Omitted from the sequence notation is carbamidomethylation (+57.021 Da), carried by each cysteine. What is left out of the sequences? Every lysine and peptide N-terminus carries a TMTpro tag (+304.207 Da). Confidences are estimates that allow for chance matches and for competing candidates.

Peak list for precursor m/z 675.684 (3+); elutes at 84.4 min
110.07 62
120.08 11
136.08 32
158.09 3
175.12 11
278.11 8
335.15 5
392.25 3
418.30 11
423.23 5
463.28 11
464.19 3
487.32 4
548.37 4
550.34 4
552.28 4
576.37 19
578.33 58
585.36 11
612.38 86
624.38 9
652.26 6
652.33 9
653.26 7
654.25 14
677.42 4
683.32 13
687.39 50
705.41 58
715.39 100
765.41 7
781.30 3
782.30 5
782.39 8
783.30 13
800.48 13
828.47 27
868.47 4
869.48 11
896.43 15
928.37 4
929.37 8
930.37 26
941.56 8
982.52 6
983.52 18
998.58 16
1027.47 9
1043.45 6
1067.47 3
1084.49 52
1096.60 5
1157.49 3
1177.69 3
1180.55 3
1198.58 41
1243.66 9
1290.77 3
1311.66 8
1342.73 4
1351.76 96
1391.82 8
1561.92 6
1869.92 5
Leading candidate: LCHLLGMNVMEFTR (99%)
PTMs: only the fixed ones; Molecular formula: C82[13C]7H146N22[15N]2O23S3; Monoisotopic mass: 2024.0330 Da; Matched intensity: 46%; Backbone bonds with an ion: 12 of 13; Measured neutral mass: 2024.030 Da; Order not fixed by the main ion series: F12-T13
Assignments: {"y1": 175.12, "y3": 423.23, "y4": 552.28, "y5": 683.32, "y6": 782.39, "y7": 896.43, "y8": 1027.47, "y9": 1084.49, "b1": 418.30, "b2": 578.33, "b3": 715.39, "b4": 828.47, "b5": 941.56, "b6": 998.58, "b8": 1243.66, "b9": 1342.73, "y1-NH3": 158.09, "y9-NH3": 1067.47, "y10-NH3": 1180.55, "a2": 550.34, "a3": 687.39, "a4": 800.48, "H immonium": 110.07, "F immonium": 120.08}
Another precursor seems to contribute: MTDIM[Oxidation]TEGITIVEDINKR/4 at m/z 676.62, with b3 652.33, b4 765.41, y7 1177.69, y8 1290.77, y9 1391.82, y11 1561.92, b14 1869.92

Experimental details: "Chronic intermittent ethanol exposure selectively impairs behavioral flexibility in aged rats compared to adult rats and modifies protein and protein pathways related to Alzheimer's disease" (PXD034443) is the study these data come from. The analysed material came from Rattus norvegicus. Sample conditions: material: hippocampus; time: young adult (8 weeks old at start); tmt mix: ethanol gavage and water gavage rats; fraction: 23. Proteins were cut into peptides with trypsin. Data were collected on Q Exactive HF.